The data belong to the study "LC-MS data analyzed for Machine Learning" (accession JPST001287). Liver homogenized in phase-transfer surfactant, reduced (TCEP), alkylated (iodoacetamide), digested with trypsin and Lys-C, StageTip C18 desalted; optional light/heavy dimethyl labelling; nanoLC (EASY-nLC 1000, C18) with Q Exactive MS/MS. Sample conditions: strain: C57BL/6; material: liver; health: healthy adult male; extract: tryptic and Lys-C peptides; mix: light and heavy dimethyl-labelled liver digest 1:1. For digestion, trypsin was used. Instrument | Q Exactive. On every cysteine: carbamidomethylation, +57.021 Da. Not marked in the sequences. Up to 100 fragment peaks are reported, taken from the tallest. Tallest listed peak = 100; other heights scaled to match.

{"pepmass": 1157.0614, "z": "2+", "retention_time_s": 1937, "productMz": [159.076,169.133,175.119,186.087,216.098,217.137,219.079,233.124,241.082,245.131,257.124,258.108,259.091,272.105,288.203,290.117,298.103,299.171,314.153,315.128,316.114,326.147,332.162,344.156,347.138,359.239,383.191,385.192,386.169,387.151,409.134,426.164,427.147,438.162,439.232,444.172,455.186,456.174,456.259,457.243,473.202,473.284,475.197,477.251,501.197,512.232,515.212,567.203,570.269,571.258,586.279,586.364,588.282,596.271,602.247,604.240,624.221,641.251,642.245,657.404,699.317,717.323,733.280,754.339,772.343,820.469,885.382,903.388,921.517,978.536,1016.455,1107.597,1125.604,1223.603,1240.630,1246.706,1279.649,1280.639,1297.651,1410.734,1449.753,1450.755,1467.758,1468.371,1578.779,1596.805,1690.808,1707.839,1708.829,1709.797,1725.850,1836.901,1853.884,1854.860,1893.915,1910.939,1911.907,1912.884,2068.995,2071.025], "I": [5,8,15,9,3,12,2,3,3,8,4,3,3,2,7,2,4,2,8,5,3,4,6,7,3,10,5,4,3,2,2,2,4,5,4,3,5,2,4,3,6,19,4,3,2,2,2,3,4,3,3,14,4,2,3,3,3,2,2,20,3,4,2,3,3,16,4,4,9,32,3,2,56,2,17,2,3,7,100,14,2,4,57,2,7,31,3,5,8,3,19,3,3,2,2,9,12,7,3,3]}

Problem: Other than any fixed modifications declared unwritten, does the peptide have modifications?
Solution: The answer is no.

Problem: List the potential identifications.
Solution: IMSAGQEEGIGDFGTYALNALR - 99%

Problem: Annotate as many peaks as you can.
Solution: y1 at 175.119; y2 at 288.203; y3 at 359.239; y4 at 473.284; y5 at 586.364; y6 at 657.404; y7 at 820.469; y8 at 921.517; y9 at 978.536; y10 at 1125.604; y11 at 1240.630; y12 at 1297.651; y13 at 1410.734; y14 at 1467.758; y15 at 1596.805; y16 at 1725.850; y17 at 1853.884; y18 at 1910.939; y20 at 2068.995; b2 at 245.131; b3 at 332.162; b6 at 588.282; b7 at 717.323; b9 at 903.388; y4-NH3 at 456.259; y10-H2O at 1107.597; y11-NH3 at 1223.603; y12-H2O at 1279.649; y12-NH3 at 1280.639; y14-H2O at 1449.753; y15-H2O at 1578.779; y16-H2O at 1707.839; y16-NH3 at 1708.829; y18-NH3 at 1893.915; b3-H2O at 314.153; b4-H2O at 385.192; b6-H2O at 570.269; b6-NH3 at 571.258; b7-H2O at 699.317; b9-H2O at 885.382; a2 at 217.137; internal-SA at 159.076; internal-GQ at 186.087; internal-SAG at 216.098; internal-MS at 219.079; internal-EE-H2O at 241.082; internal-AGQ at 257.124; internal-QE at 258.108; internal-EE at 259.091; internal-MSA-H2O at 272.105; internal-MSA at 290.117; internal-EEG-H2O at 298.103; internal-ALN at 299.171; internal-GQE at 315.128; internal-EEG at 316.114; internal-SAGQ at 344.156; internal-MSAG at 347.138; internal-AGQE at 386.169; internal-QEE at 387.151; internal-GQEE at 444.172; y14-H2O+i at 1450.755

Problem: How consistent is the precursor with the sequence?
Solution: The computed m/z is 1157.0626; the error is therefore -1.1 ppm.

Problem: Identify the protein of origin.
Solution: Dimethylglycine dehydrogenase, mitochondrial (Dmgdh, Q9DBT9), residues 691 to 712.